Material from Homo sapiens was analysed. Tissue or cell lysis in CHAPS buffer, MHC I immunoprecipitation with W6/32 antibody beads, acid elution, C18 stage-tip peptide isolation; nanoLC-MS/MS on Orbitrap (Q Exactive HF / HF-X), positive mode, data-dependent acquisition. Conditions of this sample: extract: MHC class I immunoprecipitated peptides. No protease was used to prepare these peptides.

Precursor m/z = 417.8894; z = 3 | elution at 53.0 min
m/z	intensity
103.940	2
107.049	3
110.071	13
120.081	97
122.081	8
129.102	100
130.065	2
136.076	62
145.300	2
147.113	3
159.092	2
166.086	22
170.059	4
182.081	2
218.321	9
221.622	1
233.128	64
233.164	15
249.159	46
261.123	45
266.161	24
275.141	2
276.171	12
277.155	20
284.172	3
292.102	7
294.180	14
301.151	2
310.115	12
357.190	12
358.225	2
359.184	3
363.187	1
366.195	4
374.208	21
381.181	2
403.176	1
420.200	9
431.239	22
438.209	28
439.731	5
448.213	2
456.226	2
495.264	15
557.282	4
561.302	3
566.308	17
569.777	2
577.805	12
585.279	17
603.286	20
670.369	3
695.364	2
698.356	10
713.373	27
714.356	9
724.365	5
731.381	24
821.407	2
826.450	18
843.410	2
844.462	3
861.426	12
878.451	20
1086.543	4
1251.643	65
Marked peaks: 110.071 imm. H; 120.081 imm. F; 136.076 imm. Y; 166.086 y1; 233.128 a2; 261.123 b2; 266.161 int(HK); 276.171 y2-H2O; 277.155 y2-NH3; 294.180 y2; 301.151 int(KGD); 310.115 int(GDH); 357.190 y6-H2O++; 366.195 y6++; 374.208 b3; 431.239 y3; 438.209 int(KGDH); 439.731 y7++; 577.805 y9++; 585.279 y5-H2O; 603.286 y5; 713.373 y6-H2O; 714.356 y6-NH3; 731.381 y6; 861.426 y7-NH3; 878.451 y7; 1251.643 parent
Ranking:
  PYLFKGDHKF, probability 99%
Chemical formula: C62H86N14O14; Calculated monoisotopic mass: 1250.6448 Da; Mass error: +1.3 ppm; Bonds covered: 8 of 9; Protein: UDP-glucose:glycoprotein glucosyltransferase 2 (UGGT2, Q9NYU1); Protein positions: 165-174; Neutral mass: 1250.646 Da